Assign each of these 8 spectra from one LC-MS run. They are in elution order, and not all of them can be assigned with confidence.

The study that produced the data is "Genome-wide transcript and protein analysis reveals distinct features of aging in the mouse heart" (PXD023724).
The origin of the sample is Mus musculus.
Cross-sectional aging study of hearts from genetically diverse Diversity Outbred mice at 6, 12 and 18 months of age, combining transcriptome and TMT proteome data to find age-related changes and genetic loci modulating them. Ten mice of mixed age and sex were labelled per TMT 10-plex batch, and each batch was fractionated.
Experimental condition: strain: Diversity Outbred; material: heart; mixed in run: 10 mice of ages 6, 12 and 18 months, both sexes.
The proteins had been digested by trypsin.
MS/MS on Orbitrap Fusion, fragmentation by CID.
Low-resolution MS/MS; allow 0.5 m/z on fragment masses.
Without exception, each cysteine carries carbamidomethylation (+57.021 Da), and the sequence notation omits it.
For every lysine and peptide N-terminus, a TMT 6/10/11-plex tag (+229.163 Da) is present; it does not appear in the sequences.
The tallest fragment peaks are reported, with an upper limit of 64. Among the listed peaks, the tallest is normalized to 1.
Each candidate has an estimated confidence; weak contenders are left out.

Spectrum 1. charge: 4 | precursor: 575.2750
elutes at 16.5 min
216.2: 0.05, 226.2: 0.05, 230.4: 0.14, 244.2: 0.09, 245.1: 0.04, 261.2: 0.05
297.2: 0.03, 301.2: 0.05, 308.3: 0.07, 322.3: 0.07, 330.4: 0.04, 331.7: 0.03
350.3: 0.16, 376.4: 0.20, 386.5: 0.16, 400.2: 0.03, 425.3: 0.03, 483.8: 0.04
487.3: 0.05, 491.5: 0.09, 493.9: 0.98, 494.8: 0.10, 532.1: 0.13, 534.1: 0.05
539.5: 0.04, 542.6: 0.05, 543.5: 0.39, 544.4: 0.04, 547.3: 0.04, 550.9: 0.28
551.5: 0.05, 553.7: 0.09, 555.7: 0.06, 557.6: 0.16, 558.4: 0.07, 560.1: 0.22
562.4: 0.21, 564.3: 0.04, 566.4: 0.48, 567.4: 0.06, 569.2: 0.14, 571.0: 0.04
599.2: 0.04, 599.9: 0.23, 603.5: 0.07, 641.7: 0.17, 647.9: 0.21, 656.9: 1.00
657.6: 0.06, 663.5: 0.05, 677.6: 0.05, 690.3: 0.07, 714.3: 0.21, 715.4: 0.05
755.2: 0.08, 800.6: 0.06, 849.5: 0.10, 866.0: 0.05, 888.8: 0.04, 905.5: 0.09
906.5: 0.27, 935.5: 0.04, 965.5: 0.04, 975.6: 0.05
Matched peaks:
mz,ion
656.9,b9++
493.9,y7++
550.9,b7++
647.9,b9-H2O++ or y15+++
562.4,y3
376.4,y1
350.3,y4++
491.5,y2
800.6,b12++
330.4,a1
Call: QREEQAEPDGTEDADK plus a sodium ion in place of a proton (+21.982 Da), site not determined 0.90
From protein: Myosin-6 (Myh6, Q02566)
Precursor neutral mass: 2297.071 Da

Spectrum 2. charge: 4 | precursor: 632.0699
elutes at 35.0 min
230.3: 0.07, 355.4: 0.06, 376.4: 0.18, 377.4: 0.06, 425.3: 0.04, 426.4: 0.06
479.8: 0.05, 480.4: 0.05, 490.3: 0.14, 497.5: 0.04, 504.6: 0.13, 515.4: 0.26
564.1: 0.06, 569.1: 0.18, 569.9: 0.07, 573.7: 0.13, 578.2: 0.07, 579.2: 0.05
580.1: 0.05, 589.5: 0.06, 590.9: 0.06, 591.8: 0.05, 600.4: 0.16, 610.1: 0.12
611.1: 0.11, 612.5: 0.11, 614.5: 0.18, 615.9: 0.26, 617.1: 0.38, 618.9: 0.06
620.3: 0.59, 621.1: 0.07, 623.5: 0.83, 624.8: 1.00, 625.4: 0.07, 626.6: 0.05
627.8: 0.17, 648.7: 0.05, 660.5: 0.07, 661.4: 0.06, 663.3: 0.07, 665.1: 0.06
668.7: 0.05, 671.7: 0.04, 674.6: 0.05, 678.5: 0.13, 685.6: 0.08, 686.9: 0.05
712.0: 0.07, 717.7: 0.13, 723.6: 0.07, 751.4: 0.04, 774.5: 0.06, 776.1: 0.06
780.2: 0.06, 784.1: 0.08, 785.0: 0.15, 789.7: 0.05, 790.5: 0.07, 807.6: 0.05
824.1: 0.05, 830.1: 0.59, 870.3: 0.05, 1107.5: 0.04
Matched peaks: nothing assigned
Call: no reliable match
Precursor neutral mass: 2524.250 Da

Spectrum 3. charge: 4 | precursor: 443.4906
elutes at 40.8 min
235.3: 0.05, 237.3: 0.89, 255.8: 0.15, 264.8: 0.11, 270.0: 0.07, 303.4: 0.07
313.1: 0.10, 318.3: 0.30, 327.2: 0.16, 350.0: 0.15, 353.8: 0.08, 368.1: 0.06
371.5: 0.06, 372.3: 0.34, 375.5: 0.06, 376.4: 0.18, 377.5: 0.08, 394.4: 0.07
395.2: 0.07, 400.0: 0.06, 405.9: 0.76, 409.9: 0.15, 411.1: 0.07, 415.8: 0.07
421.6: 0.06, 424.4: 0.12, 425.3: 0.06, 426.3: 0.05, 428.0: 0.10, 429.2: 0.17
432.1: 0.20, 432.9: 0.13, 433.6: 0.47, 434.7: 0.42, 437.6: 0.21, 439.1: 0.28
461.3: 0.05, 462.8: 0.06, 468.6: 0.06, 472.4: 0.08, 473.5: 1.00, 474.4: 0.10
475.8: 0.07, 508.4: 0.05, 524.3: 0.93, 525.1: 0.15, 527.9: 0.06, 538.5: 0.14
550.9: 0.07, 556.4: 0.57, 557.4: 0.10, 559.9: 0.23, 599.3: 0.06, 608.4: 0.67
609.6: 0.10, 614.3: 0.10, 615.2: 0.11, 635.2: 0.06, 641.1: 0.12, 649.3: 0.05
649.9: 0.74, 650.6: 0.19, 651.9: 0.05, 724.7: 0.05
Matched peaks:
mz,ion
473.5,y2
524.3,y8++
237.3,y2++
649.9,b12++
608.4,y10++
556.4,b4
372.3,b2
439.1,prec-H2O++++
559.9,y9++
376.4,y1
538.5,b4-H2O
641.1,b12-H2O++
474.4,y2 isotope
557.4,b4 isotope
614.3,b11++
475.8,y7++
651.9,y11++
Call: AAPSPAPAEPAAPK with a calcium ion in place of two protons (+37.947 Da) (unlocalised) 0.90
From protein: BAG family molecular chaperone regulator 3 (Bag3, Q9JLV1)
Precursor neutral mass: 1769.933 Da

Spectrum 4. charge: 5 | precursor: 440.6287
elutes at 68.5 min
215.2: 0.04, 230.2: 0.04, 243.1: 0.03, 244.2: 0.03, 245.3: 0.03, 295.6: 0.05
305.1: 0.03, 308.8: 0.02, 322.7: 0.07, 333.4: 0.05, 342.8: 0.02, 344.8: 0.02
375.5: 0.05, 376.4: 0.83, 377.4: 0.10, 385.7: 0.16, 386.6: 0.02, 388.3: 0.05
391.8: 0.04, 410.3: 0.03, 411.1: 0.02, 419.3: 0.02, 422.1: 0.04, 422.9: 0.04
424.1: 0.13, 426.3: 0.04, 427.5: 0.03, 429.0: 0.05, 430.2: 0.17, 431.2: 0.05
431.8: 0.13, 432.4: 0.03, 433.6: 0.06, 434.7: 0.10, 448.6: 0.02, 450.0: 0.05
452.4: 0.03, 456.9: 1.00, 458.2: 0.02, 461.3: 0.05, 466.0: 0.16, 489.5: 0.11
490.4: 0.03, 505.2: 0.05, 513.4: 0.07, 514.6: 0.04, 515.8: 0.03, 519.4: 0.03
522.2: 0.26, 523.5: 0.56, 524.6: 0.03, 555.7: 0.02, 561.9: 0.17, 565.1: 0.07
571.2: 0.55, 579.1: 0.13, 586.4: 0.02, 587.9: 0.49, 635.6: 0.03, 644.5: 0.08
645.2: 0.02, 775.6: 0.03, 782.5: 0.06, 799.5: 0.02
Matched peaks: nothing assigned
Call: unknown
Precursor neutral mass: 2198.107 Da

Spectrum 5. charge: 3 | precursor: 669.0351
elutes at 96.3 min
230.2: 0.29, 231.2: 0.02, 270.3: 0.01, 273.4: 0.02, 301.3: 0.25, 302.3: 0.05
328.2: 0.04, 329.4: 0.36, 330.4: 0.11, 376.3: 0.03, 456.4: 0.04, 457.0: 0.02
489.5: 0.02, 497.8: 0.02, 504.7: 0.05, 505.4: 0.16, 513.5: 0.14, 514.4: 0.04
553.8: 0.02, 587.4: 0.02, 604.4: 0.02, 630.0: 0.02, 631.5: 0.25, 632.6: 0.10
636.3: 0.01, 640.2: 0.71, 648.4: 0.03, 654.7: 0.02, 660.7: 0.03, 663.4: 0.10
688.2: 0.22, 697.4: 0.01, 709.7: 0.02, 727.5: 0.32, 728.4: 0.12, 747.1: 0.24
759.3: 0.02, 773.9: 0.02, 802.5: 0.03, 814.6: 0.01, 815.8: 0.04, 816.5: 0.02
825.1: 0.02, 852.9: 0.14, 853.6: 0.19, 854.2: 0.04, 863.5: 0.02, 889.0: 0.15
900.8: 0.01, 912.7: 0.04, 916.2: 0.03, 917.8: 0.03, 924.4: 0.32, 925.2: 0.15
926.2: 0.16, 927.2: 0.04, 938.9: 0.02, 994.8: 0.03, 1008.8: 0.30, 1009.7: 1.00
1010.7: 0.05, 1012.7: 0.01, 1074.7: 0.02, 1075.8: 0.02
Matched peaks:
mz,ion
640.2,y11++
727.5,b5
631.5,y4
301.3,b1
747.1,y13++
688.2,b12++
852.9,y15++
513.5,b3
728.4,b5 isotope
663.4,prec-H2O+++
632.6,y4 isotope
815.8,b15++
514.4,b3 isotope
376.3,y1
1074.7,y9-H2O
273.4,a1
1075.8,y9-H2O isotope
1012.7,b8
Call: APDVDVSVAGPDAALK + a sodium ion in place of a proton (+21.982 Da) (site open) 0.90
From protein: AHNAK nucleoprotein (Ahnak, E9Q616)
Precursor neutral mass: 2004.083 Da

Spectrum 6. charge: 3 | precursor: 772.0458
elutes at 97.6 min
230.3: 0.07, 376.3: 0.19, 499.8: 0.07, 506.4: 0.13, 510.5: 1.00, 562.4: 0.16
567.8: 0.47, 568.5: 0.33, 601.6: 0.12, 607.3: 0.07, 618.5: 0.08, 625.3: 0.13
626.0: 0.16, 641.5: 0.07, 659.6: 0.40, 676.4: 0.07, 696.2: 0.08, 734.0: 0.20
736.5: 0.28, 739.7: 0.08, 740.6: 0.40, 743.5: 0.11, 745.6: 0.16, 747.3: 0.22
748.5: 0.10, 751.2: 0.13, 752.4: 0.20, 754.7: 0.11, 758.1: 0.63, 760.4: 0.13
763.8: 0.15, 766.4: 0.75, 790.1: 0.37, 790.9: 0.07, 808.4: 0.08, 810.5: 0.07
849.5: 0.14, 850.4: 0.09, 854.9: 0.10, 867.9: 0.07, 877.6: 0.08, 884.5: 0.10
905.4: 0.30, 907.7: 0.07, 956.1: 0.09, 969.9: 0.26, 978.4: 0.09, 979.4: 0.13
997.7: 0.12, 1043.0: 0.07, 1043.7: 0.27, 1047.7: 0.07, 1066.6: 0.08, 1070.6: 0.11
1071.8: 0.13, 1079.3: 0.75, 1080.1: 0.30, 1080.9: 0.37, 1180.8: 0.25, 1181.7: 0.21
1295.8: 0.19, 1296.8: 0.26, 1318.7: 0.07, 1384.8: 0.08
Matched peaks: nothing assigned
Call: no reliable match
Precursor neutral mass: 2313.116 Da

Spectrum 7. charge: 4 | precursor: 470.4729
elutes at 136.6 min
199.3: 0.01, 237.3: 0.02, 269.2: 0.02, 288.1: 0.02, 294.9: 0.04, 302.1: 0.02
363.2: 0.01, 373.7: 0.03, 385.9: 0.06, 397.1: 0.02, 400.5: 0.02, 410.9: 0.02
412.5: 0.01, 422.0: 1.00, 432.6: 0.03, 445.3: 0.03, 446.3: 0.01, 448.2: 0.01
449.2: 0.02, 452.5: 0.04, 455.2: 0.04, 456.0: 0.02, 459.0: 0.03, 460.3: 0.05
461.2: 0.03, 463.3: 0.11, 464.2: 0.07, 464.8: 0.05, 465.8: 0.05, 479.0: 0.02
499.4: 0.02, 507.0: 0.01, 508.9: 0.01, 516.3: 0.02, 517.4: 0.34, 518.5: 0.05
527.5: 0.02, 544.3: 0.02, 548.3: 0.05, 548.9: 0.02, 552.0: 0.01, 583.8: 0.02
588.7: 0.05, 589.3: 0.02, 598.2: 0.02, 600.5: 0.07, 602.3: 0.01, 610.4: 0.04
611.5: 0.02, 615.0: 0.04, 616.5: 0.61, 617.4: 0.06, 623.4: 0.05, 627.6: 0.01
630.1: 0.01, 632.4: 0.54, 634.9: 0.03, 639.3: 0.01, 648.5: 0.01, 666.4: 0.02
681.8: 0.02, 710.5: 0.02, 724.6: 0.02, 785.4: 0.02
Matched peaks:
mz,ion
616.5,b4
632.4,y11++
517.4,b3
617.4,b4 isotope
518.5,b3 isotope
460.3,b2
548.3,y9++
583.8,y10++
Call: MVGVPAAFDMM(+15.99)LTGR and a calcium ion in place of two protons (+37.947 Da), position not fixed by the fragments 0.55; or MVGVPAAFDM(+15.99)MLTGR, carrying a calcium ion in place of two protons (+37.947 Da) at an undetermined site 0.30
These differ only in where the modification sits.
From protein: Trifunctional enzyme subunit alpha, mitochondrial (Hadha, Q8BMS1)
Precursor neutral mass: 1877.862 Da

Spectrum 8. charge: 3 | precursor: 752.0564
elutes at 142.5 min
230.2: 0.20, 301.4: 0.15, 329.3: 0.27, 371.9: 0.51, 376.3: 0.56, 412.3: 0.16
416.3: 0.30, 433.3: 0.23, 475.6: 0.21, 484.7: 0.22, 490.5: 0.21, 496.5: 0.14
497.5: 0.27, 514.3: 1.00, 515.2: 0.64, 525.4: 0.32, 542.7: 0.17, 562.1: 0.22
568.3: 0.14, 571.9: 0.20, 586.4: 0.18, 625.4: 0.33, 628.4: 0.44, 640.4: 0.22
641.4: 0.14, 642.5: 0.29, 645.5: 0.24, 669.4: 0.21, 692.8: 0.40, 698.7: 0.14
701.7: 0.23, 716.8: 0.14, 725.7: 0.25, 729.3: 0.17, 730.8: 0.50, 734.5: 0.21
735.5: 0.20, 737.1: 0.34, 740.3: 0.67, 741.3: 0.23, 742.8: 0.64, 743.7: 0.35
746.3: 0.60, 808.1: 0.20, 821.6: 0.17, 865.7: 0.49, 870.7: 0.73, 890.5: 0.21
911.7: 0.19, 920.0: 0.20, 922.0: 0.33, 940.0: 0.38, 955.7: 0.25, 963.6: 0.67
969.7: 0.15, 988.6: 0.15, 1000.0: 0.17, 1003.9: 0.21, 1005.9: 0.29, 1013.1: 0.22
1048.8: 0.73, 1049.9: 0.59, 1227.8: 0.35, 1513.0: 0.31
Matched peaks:
mz,ion
870.7,y13++
963.6,y15++
746.3,prec-H2O+++
376.3,y1
628.4,y9++
692.8,y10++
940.0,b15++
625.4,b9++
416.3,b2
497.5,b3-H2O
329.3,b1
433.3,y2
571.9,y8++
920.0,y14++
911.7,b14++
988.6,y7-NH3
301.4,a1
Call: VSVPEEELDAMLQEGK + a sodium ion in place of a proton (+21.982 Da) (site open) 0.90
From protein: Myosin regulatory light chain 2, atrial isoform (Myl7, Q9QVP4)
Precursor neutral mass: 2253.147 Da